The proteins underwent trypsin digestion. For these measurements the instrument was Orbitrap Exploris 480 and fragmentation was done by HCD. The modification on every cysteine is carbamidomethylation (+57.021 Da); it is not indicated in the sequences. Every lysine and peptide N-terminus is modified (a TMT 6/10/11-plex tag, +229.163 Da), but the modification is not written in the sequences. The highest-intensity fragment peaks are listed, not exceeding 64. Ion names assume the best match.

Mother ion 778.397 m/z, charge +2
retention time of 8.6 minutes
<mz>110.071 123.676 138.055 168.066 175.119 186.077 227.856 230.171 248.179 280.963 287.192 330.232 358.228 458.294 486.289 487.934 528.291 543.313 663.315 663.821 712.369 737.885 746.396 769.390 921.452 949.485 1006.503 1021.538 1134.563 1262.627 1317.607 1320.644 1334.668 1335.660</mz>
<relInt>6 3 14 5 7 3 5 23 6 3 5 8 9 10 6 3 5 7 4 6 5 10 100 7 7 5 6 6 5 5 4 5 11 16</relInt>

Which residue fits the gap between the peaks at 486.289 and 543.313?
For a gap of 57.024, the match is glycine (G), with residue mass 57.021.

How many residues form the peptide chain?
It contains 15 residues.

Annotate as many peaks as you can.
y1 175.119, cleaved tag 230.171, b1 287.192, a2 330.232, b2 358.228, a3 458.294, b3 486.289, y6 528.291, b4 543.313, y8 712.369, precursor-CH4SO 2+ 746.396, y9 769.390, y11-CH4SO 949.485, y12-CH4SO 1006.503, y13-CH4SO 1134.563

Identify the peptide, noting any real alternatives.
1. GAQGPM[+15.9949]GPSGPAGAR 0.85
2. GAQGP[+15.9949]MGPSGPAGAR 0.10
Positional isomers that this scan does not fully resolve.

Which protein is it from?
Collagen alpha-1(II) chain (COL2A1, P02458), residues 1092 to 1106.